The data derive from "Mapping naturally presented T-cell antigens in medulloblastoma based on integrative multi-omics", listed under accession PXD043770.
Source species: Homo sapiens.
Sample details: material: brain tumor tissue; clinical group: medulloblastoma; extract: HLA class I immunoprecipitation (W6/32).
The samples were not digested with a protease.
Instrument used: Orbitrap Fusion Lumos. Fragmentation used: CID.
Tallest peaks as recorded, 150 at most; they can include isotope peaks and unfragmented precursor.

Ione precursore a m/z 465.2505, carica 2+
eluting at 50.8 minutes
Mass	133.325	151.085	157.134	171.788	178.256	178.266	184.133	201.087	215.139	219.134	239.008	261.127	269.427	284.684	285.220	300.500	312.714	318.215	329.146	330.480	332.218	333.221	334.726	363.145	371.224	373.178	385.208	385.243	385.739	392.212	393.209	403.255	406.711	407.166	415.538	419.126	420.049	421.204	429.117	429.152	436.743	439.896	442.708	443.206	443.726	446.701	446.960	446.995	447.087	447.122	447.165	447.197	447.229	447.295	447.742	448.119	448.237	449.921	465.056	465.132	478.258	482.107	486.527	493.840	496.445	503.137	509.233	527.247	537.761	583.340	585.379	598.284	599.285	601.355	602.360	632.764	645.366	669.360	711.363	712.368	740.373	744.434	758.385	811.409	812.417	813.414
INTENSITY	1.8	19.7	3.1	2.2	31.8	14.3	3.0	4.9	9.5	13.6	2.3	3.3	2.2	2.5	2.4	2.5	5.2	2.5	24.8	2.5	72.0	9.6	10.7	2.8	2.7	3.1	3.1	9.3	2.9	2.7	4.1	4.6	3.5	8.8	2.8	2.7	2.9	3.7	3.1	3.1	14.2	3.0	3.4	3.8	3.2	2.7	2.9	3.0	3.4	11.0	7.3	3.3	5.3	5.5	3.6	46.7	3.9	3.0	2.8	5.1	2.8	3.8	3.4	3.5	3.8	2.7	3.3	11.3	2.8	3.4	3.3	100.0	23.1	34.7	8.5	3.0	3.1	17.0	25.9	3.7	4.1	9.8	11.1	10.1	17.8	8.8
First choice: AEQPTALTV (near certain)
Molecular formula: C40H68N10O15
Monoisotopic mass: 928.4866 Da
Backbone bonds with an ion: 6 of 8
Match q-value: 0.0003
Organism: Homo sapiens
Residues whose order the peaks leave open: A1-E2, P4-T5
Explained peaks:
y2: 219.134
y3: 332.218
y4: 403.255
y6: 601.355
b2: 201.087
b3: 329.146
b5: 527.247
b6: 598.284
b7: 711.363
b8: 812.417
y4-H2O: 385.243
y6-H2O: 583.340
b5-H2O: 509.233
int(LT): 215.139
y3 iso1: 333.221
b6 iso1: 599.285
y6 iso1: 602.360
b7 iso1: 712.368
b8 iso1: 813.414